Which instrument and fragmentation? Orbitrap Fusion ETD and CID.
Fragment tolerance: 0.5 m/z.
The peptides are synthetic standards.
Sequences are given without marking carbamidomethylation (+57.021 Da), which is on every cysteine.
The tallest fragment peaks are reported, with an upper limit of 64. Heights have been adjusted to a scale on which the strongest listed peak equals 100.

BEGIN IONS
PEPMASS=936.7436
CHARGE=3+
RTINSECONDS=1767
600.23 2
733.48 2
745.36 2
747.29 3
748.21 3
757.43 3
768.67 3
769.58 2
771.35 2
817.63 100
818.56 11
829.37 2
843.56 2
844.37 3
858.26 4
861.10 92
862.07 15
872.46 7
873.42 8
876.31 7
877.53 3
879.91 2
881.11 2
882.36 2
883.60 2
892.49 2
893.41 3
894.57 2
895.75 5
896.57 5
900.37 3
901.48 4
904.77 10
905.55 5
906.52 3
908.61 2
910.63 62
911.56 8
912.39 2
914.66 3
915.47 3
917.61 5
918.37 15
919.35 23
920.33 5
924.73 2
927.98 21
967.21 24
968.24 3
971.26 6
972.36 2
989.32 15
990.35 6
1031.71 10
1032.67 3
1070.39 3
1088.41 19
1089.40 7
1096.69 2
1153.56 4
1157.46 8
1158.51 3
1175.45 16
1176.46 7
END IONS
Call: EDEEDEEIVSPPPVESEAAQSCHPK (confidence 90%)
Mods: only the fixed ones
Molecular formula: C116H178N30O49S
Mass error: +0.4 ppm
Share of listed intensity explained: 59%
Cleavages seen: 5 of 24
Order taken from the database: E1-E6, P11-K25
What each peak is:
* 817.63 = y15^2
* 861.10 = y16^2
* 910.63 = y17^2
* 967.21 = y18^2
* 1088.41 = b9
* 1175.45 = b10
* 989.32 = b8
* 1031.71 = y19^2
* 876.31 = b7
* 1176.46 = b10 13C
* 1089.40 = b9 13C
* 990.35 = b8 13C
* 747.29 = b6